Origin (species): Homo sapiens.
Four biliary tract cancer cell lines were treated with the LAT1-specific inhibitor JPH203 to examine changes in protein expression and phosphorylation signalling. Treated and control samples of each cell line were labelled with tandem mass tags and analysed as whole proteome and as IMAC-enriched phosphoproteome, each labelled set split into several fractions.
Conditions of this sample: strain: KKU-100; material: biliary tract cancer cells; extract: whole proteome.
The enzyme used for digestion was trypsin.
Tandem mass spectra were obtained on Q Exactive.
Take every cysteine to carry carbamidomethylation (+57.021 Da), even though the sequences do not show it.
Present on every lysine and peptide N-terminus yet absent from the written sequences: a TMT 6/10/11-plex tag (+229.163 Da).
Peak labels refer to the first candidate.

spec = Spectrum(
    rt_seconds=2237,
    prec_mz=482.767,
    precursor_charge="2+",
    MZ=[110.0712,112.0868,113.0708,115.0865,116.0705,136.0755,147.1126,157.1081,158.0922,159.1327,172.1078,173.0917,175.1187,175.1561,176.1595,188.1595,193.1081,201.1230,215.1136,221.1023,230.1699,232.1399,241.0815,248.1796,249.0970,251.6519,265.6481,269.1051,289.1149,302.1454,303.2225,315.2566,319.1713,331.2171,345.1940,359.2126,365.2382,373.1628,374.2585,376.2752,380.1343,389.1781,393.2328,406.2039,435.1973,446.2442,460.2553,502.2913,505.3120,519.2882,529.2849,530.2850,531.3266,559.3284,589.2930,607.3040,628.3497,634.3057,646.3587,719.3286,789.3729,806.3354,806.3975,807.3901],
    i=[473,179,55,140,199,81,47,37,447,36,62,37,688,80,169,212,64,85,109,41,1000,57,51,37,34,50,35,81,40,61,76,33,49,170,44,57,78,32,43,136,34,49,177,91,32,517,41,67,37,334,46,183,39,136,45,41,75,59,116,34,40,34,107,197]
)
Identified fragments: y1 +R = 175.1187 | y2 +G = 232.1399 | y3 +S = 319.1713 | y4 +S = 406.2039 | y5 +I = 519.2882 | b1 +T = 331.2171 | b2 +D = 446.2442 | b3 +I = 559.3284 | b4 +S = 646.3587 | y1-H2O = 157.1081 | y1-NH3 = 158.0922 | y2-NH3 = 215.1136 | y3-NH3 = 302.1454 | y4-NH3 = 389.1781 | b4-H2O = 628.3497 | a1 = 303.2225 | Imm-R-NH3 = 112.0868 | tag ion = 230.1699
Match: TDISSGR
Estimated confidence: confident, 99%
Calculated mass: 963.5188 Da
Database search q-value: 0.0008
Organism: Homo sapiens
Residues the ladder does not order: none